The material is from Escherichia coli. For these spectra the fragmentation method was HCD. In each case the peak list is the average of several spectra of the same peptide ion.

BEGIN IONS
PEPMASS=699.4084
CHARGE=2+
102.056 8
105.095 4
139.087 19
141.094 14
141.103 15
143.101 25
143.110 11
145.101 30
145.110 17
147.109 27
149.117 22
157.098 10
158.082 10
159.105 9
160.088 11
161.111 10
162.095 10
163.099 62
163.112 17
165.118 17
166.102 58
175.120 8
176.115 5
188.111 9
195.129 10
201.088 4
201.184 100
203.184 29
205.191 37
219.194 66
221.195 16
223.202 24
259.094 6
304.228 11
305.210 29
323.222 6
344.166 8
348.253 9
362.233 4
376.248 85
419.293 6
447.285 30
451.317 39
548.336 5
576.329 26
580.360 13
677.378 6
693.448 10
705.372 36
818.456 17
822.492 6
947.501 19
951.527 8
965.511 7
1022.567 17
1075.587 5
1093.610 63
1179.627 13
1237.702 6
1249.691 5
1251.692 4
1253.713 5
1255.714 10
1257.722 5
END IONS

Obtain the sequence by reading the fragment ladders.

Neutral precursor mass: 1396.802 Da, from m/z 699.4084 at charge 2+.

y series, read from the C-terminus, starting from water plus a proton (19.018):
y1 451.317: +432.299 = K(+304.21)
y2 580.360: +129.043 = E
y3 693.448: +113.088 = L/I
y4 822.492: +129.044 = E
y5 951.527: +129.035 = E
y6 1022.567: +71.040 = A
What remains between the final y ion and the whole peptide (MH+)? 375.24 = A with the terminal +304.21

Beginning at a proton (1.007), read the b ions from the N-terminus:
b1 376.248: +375.241 = A with the terminal +304.21
b2 447.285: +71.037 = A
b3 576.329: +129.044 = E
b4 705.372: +129.043 = E
b5 818.456: +113.084 = L/I
b6 947.501: +129.045 = E
From the final b ion to the whole peptide (MH+ minus water): 432.30 = K(+304.21)

[iTRAQ8plex]-AAEELEK[iTRAQ8plex], calculated mass 1396.802 Da, is the peptide that was matched. Note that the steps do not separate L from I.

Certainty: secure, 99%
Annotation: 102.056 -> immonium E | 305.210 -> intact tag | 348.253 -> a1 | 376.248 -> b1 | 419.293 -> a2 | 447.285 -> b2 | 451.317 -> y1 | 548.336 -> a3 | 576.329 -> b3 | 580.360 -> y2 | 677.378 -> a4 | 693.448 -> y3 | 705.372 -> b4 | 818.456 -> b5 | 822.492 -> y4 | 947.501 -> b6 | 951.527 -> y5 | 1022.567 -> y6